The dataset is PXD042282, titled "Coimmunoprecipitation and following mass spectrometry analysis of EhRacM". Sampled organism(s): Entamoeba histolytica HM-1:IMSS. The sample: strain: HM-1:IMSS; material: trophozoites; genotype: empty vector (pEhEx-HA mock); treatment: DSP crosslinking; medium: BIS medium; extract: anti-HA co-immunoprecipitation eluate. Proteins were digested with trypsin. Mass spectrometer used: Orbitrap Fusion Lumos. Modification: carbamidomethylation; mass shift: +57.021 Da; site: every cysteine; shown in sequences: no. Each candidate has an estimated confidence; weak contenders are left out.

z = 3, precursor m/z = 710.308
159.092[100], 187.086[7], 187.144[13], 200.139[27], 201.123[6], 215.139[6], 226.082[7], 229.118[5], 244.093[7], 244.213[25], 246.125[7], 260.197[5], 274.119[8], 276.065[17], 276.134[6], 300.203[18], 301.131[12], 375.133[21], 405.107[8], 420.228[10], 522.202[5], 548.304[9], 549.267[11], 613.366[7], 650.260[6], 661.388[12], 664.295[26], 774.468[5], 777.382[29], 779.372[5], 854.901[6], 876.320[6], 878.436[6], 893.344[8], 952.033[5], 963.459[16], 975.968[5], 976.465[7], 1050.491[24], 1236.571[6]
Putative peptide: CDVFQNEWSWLDECIK (prob. 0.99)
Mods: only the fixed ones | Molecular formula: C94H133N23O30S2 | Monoisotopic mass: 2127.9030 Da | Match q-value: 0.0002 | Protein: Uncharacterized protein (EHI_050520, C4LTS5) | Taxon: Entamoeba histolytica | Observed mass: 2127.902 Da
Peak assignments: 159.092 W immonium | 201.123 int(LD-CO) | 226.082 int(NE-H2O) | 229.118 int(LD) | 244.093 int(NE) | 246.125 int(WS-CO) | 260.197 y2 | 274.119 int(WS) | 276.065 b2 | 276.134 int(FQ) | 375.133 b3 | 405.107 int(DEC) | 420.228 y3 | 522.202 b4 | 549.267 y4 | 650.260 b5 | 664.295 y5 | 777.382 y6 | 876.320 b7-NH3 | 893.344 b7 | 963.459 y7 | 1050.491 y8 | 1236.571 y9